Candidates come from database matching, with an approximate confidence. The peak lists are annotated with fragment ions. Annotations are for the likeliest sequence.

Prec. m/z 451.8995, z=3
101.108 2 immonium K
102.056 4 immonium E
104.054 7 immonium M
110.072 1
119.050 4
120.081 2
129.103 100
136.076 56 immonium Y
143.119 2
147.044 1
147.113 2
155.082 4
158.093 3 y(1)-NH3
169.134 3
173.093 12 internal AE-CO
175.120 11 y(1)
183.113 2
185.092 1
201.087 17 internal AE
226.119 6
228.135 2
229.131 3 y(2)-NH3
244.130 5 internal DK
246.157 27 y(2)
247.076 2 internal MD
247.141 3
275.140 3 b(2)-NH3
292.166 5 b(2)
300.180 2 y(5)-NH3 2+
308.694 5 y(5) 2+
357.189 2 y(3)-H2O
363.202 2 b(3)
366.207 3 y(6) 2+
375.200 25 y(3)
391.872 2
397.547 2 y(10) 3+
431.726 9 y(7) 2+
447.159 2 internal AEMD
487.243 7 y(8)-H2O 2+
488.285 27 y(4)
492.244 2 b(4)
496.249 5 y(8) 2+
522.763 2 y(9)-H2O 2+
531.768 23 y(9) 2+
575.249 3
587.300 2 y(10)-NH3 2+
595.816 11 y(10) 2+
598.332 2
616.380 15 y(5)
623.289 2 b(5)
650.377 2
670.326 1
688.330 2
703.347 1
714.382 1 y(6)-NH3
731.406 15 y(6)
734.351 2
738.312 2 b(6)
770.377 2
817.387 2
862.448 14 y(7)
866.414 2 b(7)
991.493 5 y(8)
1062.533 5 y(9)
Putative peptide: YKAEMDKIEAR, probability 0.99
Chemical formula: C58H96N16O19S
Precursor mass error: +0.6 ppm
Matched intensity: 69%
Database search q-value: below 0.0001
Protein match: HMG box domain-containing protein (FUG_LOCUS257677, A0A4E9DUW8)
Precursor neutral mass: 1352.677 Da

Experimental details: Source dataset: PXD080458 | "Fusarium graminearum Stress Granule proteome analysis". The analysed material came from Fusarium graminearum. Experimental condition: extract: stress granule-enriched fraction. The peptides come from proteins digested with trypsin. Which instrument? Q Exactive.